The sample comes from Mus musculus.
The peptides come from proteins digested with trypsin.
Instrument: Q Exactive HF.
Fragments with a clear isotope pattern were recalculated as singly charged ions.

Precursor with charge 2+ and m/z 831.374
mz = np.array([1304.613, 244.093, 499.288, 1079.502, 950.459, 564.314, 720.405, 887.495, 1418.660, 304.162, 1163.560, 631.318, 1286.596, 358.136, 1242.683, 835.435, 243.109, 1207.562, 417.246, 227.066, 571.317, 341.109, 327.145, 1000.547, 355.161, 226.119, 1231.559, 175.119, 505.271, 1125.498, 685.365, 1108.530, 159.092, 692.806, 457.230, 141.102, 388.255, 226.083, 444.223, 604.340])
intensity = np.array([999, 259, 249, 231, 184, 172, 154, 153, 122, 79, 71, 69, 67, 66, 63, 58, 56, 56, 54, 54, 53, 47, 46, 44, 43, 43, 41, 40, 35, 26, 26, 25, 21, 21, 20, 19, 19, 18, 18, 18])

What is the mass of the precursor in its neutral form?
Neutral mass = 2 × (m/z − 1.00728) = 1660.733 Da.

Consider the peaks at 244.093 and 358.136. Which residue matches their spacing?
gap=114.043; residue=asparagine (N); residue mass=114.043

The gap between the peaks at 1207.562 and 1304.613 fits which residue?
It works out to 97.051, which fits proline (P) (residue mass 97.053).

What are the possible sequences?
1. DQNPQEDDGVFIER, high

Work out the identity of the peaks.
1304.613 y11
244.093 b2
1079.502 y9
950.459 y8
564.314 y4
720.405 y6
1418.660 y12
304.162 y2
1286.596 y11-H2O
358.136 b3
835.435 y7
243.109 int QN
1207.562 y10
417.246 y3
227.066 b2-NH3
341.109 b3-NH3
355.161 int PQE
226.119 int PQ
175.119 y1
226.083 b2-H2O

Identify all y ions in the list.
y1, y2, y3, y4, y6, y7, y8, y9, y10, y11 and y12.

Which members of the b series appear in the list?
b2 and b3.

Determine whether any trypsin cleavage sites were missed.
No site was missed.